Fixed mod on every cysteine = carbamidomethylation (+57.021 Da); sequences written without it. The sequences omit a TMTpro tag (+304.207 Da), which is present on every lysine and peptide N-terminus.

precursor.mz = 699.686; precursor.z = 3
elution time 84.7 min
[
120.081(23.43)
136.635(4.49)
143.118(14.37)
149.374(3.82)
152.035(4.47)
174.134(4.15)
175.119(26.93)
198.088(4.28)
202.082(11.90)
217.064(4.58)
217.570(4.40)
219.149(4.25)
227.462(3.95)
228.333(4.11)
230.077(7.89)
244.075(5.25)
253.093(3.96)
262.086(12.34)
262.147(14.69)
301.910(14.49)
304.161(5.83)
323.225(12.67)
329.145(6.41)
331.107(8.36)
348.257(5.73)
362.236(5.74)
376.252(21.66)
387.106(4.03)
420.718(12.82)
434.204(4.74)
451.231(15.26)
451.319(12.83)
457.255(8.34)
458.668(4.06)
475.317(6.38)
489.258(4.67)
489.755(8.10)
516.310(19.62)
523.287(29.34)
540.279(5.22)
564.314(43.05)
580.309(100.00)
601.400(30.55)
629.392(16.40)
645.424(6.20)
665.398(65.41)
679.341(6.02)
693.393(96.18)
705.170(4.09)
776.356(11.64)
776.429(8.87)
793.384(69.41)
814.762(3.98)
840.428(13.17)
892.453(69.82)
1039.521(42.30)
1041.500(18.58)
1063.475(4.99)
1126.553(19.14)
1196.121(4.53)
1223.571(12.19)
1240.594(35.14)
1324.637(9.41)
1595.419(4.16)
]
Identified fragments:
mz,ion
175.119,y1
304.161,y2
451.231,y3
564.314,y4
679.341,y5
376.252,b1
523.287,b2
434.204,y3-NH3
348.257,a1
120.081,imm. F
Peptide: AM[Oxidation]SIM[Oxidation]NSFVTDIFER
Confidence in the match: 0.99
Other possibilities: none close
PTMs: oxidation on M2 and oxidation on M5
Backbone bonds with an ion: 7 of 14
Measured neutral mass: 2096.036 Da
Order not shown by the fragments: S3-T10

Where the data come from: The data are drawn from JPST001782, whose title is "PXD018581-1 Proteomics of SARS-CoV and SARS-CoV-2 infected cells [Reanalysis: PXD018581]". Sample conditions: organism: Homo sapiens; strain: H1299; material: cells. Protein digestion was performed with trypsin. Instrument | Q Exactive HF-X.